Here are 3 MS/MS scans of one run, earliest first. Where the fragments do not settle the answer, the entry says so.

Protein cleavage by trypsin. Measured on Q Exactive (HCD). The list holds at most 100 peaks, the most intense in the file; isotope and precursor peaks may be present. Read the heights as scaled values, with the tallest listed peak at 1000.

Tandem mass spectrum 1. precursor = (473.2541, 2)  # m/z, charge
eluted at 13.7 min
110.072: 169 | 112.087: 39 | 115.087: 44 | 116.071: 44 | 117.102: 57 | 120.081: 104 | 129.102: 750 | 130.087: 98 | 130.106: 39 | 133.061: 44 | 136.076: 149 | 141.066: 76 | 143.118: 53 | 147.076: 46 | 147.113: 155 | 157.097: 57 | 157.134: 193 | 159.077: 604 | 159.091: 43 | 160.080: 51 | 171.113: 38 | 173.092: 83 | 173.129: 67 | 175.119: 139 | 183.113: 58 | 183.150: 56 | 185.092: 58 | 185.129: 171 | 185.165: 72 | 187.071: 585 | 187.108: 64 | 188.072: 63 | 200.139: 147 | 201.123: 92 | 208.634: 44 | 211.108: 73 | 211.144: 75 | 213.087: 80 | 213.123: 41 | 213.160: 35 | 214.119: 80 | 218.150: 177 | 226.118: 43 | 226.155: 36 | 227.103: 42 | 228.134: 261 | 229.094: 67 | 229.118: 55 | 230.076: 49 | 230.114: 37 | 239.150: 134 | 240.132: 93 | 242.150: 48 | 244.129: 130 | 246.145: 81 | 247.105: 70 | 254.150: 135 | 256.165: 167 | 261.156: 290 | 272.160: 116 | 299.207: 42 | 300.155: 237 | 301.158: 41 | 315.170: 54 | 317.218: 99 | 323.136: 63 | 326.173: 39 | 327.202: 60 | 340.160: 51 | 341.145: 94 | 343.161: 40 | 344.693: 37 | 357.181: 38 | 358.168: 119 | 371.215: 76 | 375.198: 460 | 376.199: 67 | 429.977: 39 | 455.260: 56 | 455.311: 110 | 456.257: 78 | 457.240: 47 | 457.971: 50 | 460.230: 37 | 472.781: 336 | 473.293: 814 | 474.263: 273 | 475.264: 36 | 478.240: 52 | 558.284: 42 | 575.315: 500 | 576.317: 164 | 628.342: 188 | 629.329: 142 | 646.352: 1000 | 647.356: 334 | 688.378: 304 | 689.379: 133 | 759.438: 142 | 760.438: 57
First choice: DAIATVNNK
Conf.: 0.90
Cleavages seen: 6 of 8
Measured neutral mass: 944.494 Da
Peak identities: 646.352 y6 | 129.102 y1-H2O | 159.077 a2 | 187.071 b2 | 575.315 y5 | 375.198 y3 | 647.356 y6 13C | 261.156 y2 | 300.155 b3 | 157.134 int(AI-CO) | 628.342 y6-H2O | 185.129 int(AI) | 256.165 int(AIA) | 576.317 y5 13C | 147.113 y1 | 629.329 y6-NH3 | 759.438 y7 | 244.129 y2-NH3 | 358.168 y3-NH3 | 272.160 a3 | 130.087 y1-NH3 | 201.123 int(TV) | 173.092 int(AT) | 214.119 int(VN) | 456.257 y4-H2O | 371.215 y7-H2O++ | 229.094 int(NN) | 173.129 int(TV-CO) | 376.199 y3 13C | 183.113 int(TV-H2O) | 760.438 y7 13C | 315.170 y6-NH3++ | 160.080 a2 13C | 457.240 y4-NH3 | 558.284 y5-NH3 | 301.158 b3 13C | 130.106 y1-H2O 13C

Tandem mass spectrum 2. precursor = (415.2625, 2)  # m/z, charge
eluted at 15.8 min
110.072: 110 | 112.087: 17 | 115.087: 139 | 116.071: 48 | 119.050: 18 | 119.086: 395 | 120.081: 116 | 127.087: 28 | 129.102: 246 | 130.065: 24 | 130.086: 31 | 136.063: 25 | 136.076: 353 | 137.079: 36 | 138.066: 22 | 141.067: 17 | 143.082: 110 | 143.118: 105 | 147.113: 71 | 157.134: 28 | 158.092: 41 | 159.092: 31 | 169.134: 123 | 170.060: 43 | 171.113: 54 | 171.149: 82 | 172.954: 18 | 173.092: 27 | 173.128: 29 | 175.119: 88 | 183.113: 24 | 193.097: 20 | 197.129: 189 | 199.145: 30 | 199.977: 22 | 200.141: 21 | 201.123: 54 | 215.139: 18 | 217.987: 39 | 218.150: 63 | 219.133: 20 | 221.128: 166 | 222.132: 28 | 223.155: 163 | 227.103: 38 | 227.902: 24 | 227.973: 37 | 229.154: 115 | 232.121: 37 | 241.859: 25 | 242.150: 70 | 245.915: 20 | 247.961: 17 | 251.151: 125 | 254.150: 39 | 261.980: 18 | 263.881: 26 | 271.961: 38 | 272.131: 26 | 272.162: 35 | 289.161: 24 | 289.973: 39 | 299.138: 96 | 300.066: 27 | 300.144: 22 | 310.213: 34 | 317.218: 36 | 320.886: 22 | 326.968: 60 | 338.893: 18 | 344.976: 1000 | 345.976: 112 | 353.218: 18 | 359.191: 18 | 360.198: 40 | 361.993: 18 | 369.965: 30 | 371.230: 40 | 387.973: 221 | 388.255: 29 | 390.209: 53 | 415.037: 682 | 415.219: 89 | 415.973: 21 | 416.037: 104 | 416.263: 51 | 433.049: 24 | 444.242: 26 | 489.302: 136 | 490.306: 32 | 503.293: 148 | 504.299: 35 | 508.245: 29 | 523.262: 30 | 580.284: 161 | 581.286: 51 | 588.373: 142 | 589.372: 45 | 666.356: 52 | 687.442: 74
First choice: QLVTALGK
Conf.: 0.35
Not ruled out: QLVTAIGK (prob. 0.35)
The I/L forms fit the peaks equally well.
Measured neutral mass: 828.510 Da
Peak identities, taking the likeliest candidate: 129.102 y1-H2O | 588.373 y6 | 489.302 y5 | 147.113 y1 | 242.150 b2 | 589.372 y6 13C | 371.230 y4-NH3 | 317.218 y3 | 490.306 y5 13C | 130.086 y1-NH3 | 388.255 y4

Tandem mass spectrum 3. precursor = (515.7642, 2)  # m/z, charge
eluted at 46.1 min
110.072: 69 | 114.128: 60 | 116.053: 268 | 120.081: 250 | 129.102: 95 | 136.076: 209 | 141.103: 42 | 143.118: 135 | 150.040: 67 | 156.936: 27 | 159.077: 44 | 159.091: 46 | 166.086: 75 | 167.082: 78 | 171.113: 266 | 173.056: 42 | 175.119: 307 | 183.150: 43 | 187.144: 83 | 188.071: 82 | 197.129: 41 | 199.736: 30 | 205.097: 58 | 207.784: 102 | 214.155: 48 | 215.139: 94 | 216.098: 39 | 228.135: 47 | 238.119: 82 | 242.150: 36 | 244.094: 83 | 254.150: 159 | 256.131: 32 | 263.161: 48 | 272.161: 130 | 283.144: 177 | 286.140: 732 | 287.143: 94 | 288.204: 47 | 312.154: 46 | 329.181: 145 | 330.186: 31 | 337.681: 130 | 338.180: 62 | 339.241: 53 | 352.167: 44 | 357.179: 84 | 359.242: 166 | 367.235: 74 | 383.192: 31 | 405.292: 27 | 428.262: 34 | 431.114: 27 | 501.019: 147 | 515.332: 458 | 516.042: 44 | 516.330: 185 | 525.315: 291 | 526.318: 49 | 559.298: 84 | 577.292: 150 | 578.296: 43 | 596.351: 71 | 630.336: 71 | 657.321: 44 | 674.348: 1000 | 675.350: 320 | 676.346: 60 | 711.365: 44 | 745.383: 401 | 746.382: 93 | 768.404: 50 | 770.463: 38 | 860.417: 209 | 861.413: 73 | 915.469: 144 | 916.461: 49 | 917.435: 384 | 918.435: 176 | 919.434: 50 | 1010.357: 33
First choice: unidentified
Measured neutral mass: 1029.514 Da